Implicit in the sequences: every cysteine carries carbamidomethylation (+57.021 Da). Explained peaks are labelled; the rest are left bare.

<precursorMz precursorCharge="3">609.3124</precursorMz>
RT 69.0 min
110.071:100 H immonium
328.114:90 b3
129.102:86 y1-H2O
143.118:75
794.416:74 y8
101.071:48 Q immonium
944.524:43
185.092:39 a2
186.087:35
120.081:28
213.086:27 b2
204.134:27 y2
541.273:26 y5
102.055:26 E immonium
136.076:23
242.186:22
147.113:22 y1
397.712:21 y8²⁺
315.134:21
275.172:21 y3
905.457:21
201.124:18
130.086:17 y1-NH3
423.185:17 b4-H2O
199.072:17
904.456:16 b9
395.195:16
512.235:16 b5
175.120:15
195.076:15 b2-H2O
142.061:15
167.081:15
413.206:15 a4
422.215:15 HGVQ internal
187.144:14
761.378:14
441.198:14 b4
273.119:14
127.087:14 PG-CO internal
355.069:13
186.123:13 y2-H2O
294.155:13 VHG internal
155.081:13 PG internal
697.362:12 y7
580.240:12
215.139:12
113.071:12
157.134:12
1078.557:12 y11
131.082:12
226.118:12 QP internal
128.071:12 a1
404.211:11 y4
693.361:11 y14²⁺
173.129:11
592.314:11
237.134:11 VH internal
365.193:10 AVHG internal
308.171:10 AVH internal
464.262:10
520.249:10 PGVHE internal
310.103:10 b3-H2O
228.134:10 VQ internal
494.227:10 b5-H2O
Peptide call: [Delta:H(2)C(2)]-EGDIAVHGVQPGVHEAGK
Assignment confidence: fairly confident
Next best: n/a
Theoretical neutral mass: 1824.9119 Da
Precursor mass error: +1.9 ppm
Backbone bonds with an ion: 13 of 17
Source protein: Suprabasin (SBSN, Q6UWP8)
Species: Homo sapiens
Measured neutral mass: 1824.915 Da

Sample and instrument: The sample was prepared from Homo sapiens. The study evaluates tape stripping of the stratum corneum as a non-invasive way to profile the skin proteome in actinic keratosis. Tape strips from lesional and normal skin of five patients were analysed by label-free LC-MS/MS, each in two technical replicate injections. Experimental condition: material: skin stratum corneum (tape strip); clinical group: actinic keratosis lesion. Protease used: trypsin. Note that the data were acquired on Q Exactive with HCD fragmentation.